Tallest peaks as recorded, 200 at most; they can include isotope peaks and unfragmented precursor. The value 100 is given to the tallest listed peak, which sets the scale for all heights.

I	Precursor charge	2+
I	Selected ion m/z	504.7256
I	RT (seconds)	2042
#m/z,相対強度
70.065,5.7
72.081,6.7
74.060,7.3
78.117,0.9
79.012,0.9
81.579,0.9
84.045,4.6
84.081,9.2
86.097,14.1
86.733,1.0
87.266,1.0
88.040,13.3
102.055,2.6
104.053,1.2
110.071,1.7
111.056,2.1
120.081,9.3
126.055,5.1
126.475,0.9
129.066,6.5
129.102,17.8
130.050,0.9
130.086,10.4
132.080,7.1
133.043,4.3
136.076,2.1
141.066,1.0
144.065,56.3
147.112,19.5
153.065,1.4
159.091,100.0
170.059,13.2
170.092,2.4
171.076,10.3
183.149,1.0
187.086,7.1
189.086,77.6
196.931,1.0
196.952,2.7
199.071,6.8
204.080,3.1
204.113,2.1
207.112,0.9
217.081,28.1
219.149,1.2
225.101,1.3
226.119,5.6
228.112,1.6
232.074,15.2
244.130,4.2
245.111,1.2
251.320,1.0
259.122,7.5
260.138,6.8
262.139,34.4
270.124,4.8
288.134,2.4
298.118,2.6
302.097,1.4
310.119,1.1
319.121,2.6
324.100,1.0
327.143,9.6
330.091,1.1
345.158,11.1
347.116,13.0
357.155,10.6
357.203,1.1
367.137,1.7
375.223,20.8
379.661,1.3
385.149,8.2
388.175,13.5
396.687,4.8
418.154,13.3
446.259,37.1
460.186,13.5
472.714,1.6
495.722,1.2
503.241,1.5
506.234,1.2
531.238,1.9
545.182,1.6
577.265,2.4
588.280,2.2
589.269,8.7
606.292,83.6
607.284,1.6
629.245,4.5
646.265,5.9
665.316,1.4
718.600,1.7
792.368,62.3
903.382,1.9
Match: DTWC[Carbamidomethyl]ALDK
Confidence: 99%
Not ruled out: -
Modifications: carbamidomethylation on C4; Theoretical neutral mass: 1007.4382 Da; Mass error: -1.6 ppm; Bond coverage: 6 of 7; Protein's organism: Sordaria macrospora
Peak assignments: immonium W (159.091) | y5+ (606.292) | a2+ (189.086) | y6+ (792.368) | y4+ (446.259) | y2+ (262.139) | b2+ (217.081) | y3+ (375.223) | y1+ (147.112) | y1-H2O+ (129.102) | int. C[Carbamidomethyl]A (232.074) | immonium L/I (86.097) | y6-NH3++ (388.175) | int. C[Carbamidomethyl]ALD (460.186) | int. WC[Carbamidomethyl]A (418.154) | a1+ (88.040) | int. WC[Carbamidomethyl] (347.116) | int. C[Carbamidomethyl]AL (345.158) | y1-NH3+ (130.086) | immonium K-NH3 (84.081) | y5-NH3+ (589.269) | b3-H2O+ (385.149) | immonium T (74.060) | b2-H2O+ (199.071) | int. TW-CO (260.138) | int. TW-H2O (270.124) | y6++ (396.687) | immonium C(cam) (133.043) | y2-H2O+ (244.130) | int. C[Carbamidomethyl]A-CO (204.080) | int. WC[Carbamidomethyl]-CO (319.121) | int. TW (288.134) | y5-H2O+ (588.280) | int. WC[Carbamidomethyl]AL (531.238) | b4-H2O+ (545.182) | parent-H2O++ (495.722) | y2-NH3+ (245.111)

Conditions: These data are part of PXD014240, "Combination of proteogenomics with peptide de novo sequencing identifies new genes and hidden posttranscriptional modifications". The sample was taken from Sordaria macrospora. Experimental condition: strain: R19027 (wild type); genotype: wild type; genome: PRJNA391581; material: mycelium; time: 7 days; medium: BMM liquid medium; method: trypsin digestion, pH 8. The protease here was trypsin.